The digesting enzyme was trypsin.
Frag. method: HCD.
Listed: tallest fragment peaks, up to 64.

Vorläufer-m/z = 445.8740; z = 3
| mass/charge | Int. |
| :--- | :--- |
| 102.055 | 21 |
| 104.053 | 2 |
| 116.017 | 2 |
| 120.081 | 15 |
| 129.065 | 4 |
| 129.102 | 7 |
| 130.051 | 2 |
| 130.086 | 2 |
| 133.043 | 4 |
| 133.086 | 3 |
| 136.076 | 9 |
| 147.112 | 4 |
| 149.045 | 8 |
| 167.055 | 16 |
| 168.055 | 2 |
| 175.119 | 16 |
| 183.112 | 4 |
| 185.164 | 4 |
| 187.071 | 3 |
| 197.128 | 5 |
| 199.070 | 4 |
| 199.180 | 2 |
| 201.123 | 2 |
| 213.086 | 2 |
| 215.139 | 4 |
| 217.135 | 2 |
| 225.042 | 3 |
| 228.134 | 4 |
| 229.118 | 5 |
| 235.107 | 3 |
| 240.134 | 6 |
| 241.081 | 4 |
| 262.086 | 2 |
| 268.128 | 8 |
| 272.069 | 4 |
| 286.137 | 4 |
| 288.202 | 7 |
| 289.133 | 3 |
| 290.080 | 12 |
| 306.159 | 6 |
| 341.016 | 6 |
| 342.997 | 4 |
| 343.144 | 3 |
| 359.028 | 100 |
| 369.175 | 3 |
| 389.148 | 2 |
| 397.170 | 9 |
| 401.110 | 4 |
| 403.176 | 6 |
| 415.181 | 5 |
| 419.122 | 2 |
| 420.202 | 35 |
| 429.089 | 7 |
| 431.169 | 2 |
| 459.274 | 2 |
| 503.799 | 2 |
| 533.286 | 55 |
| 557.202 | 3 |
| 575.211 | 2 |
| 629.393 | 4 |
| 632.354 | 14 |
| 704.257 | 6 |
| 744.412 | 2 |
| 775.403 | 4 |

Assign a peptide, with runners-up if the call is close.
1. EGVEC(cam)EVINMR: 99%

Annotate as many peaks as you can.
mz,ion
175.119,y1+
306.159,y2+
420.202,y3+
533.286,y4+
632.354,y5+
187.071,b2+
286.137,b3+
415.181,b4+
575.211,b5+
704.257,b6+
289.133,y2-NH3+
403.176,y3-NH3+
268.128,b3-H2O+
397.170,b4-H2O+
557.202,b5-H2O+
102.055,a1+
389.148,int VEC(cam)
401.110,int EC(cam)E-H2O
419.122,int EC(cam)E
104.053,imm. M
133.043,imm. C(cam)

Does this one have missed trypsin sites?
None were missed.

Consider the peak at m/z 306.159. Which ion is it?
m/z 306.159 is labelled y2+, which refers to the last 2 residues (MR), charge 1+.

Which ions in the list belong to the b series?
b2, b3, b4, b5 and b6.